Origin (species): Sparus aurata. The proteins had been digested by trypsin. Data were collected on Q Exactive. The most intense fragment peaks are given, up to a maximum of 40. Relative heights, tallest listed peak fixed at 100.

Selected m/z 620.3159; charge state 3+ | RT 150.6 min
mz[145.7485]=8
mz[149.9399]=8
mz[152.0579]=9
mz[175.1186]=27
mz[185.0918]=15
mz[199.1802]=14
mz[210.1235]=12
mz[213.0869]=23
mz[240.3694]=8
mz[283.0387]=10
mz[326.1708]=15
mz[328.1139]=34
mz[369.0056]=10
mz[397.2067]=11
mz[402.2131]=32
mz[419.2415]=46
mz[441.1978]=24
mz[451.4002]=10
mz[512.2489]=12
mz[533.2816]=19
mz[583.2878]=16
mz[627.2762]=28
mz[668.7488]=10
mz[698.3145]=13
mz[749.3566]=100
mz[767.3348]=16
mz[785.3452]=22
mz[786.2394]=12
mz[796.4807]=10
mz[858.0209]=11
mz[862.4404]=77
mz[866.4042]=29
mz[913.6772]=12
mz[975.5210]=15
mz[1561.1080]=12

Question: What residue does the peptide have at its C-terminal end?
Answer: Arginine (R)

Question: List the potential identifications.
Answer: DPDLWASVLLESNPFR
Match confidence: 99%

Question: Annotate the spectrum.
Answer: 749.3566 [y6], 862.4404 [y7], 419.2415 [y3], 328.1139 [b3], 402.2131 [y3-NH3], 866.4042 [b8-H2O], 627.2762 [b5], 175.1186 [y1], 441.1978 [b4], 213.0869 [b2], 785.3452 [b7], 533.2816 [y4], 583.2878 [int(PDLWA)], 767.3348 [b7-H2O], 185.0918 [a2], 326.1708 [int(PDL)], 975.5210 [y8], 698.3145 [b6], 210.1235 [y3++], 512.2489 [int(PDLW)]

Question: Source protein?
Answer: Clathrin heavy chain (cltca, A0A671V0B5), residues 957 to 972.

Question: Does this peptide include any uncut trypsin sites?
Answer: No missed cleavages.